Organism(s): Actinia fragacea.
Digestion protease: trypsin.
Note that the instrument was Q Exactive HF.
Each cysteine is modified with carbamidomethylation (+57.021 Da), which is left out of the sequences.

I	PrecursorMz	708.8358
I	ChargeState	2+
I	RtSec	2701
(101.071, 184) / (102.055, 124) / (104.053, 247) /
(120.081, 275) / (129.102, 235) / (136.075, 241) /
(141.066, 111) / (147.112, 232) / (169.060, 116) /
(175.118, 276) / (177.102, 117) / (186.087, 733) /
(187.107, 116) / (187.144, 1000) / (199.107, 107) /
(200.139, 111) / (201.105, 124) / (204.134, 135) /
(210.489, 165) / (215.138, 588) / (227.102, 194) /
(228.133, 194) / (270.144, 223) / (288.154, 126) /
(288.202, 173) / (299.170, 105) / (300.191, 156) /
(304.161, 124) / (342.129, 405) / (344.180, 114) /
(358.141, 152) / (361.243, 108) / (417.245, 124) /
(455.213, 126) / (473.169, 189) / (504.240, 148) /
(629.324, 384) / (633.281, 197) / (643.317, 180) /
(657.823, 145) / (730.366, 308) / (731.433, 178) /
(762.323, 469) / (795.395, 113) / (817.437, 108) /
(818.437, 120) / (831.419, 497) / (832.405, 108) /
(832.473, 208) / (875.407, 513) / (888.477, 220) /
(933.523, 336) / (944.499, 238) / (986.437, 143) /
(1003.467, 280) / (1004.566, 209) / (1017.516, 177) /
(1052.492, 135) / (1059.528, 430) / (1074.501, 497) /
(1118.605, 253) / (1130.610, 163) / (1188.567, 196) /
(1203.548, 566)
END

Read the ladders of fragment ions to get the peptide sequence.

Charge 2+ and m/z 708.8358 put the neutral mass of the precursor at 1415.657 Da.

From the C-terminus, the y series, with water plus one proton (19.018) as its origin:
y1 175.118: +156.100 = R
y2 288.202: +113.084 = L/I
y3 417.245: +129.043 = E
y5 629.324: +212.079 = maybe D + P; order not shown
y6 730.366: +101.042 = T
y7 831.419: +101.053 = T
y8 944.499: +113.080 = L/I
y9 1059.528: +115.029 = D
y10 1188.567: +129.039 = E
Between the last y ion and the whole peptide (MH+): 228.10 = maybe D + L/I, or E + V, or M + P, or N + N; order not shown

In the b series, reading runs from the N-terminus and begins at a proton (1.007):
b? 358.141: +357.134 = a gap (residues unknown)
b? 473.169: +115.028 = D

The steps fix <228.10>EDLTT<212.079>ELR, where a mass stands for residues that they leave open. I and L are not distinguished.

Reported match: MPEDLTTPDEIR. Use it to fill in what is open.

228.10: MP, 228.093 by calculation
212.079: PD, 212.080 by calculation
Peptide mass: 1415.660 Da (calculated).

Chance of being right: 99%
Assignments: 102.055 imm. E, 104.053 imm. M, 175.118 y1, 201.105 a2, 288.202 y2, 342.129 int. PED, 358.141 b3, 417.245 y3, 455.213 int. PEDL, 473.169 b4, 629.324 y5, 643.317 y11++, 730.366 y6, 831.419 y7, 944.499 y8, 1059.528 y9, 1188.567 y10
Probably co-isolated: TLEAQLEEAEER, charge 2, m/z 709.34; its peaks: 215.138 b2, 304.161 y2, 344.180 b3, 504.240 y4, 633.281 y5, 762.323 y6, 875.407 y7, 1003.467 y8, 1074.501 y9, 1203.548 y10